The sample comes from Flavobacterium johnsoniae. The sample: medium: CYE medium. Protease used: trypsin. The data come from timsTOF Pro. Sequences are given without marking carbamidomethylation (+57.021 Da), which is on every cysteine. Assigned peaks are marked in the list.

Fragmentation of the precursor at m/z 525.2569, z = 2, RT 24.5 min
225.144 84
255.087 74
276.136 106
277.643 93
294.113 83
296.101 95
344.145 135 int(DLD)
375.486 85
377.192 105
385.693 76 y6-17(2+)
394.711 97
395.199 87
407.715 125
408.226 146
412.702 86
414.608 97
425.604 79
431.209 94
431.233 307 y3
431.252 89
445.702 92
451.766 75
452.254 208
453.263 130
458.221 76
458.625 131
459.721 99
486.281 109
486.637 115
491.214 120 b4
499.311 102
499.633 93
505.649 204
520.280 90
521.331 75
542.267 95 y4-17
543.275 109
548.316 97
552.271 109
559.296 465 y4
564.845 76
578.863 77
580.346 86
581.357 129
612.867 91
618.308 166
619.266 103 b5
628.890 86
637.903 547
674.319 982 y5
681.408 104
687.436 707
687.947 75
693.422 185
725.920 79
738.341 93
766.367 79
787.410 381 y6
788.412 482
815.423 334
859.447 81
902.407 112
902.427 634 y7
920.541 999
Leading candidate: FDLDQQQR
Probability correct: 0.99
Modifications: none
Molecular formula: C44H68N14O16
Bonds covered: 5 of 7
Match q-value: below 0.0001
Species: Flavobacterium johnsoniae
Measured neutral mass: 1048.499 Da
Stretches of unproven order: Q6-R8